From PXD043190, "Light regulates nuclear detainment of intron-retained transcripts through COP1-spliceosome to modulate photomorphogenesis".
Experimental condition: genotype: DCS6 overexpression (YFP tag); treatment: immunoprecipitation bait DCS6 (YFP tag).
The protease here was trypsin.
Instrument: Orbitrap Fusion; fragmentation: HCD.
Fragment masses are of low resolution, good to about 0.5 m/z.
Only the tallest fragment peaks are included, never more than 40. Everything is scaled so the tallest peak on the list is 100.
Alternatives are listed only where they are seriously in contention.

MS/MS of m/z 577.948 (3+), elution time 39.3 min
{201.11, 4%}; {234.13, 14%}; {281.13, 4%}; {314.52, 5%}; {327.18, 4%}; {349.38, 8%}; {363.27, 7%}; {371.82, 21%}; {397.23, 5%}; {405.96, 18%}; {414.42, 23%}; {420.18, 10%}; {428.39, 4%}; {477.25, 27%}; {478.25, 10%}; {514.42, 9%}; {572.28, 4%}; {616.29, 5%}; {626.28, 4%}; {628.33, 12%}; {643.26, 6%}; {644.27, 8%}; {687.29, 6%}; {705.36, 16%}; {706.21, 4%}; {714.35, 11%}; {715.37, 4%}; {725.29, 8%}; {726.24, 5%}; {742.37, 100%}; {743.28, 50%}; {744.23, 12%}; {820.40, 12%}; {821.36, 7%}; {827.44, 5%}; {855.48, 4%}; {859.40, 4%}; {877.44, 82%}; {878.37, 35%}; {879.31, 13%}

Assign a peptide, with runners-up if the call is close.
VERENNIGDEVGWSK 99%

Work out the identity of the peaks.
y2 at 234.13, y3 at 420.18, y4 at 477.25, y6 at 705.36, y7 at 820.40, y8 at 877.44, b6 at 742.37, b6++ at 371.82, b7 at 855.48, b7++ at 428.39, y6-H2O at 687.29, y8-H2O at 859.40, b6-NH3 at 725.29, a2 at 201.11, a6 at 714.35, b9++ or b4 at 514.42, b5 or b11++ at 628.33, y4 13C at 478.25, y6 13C at 706.21, b6-NH3 13C at 726.24, b6 13C at 743.28, y7 13C at 821.36, y8 13C at 878.37

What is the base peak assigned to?
The identity of the m/z 742.37 peak is b6: the first 6 residues (VERENN), charge 1+.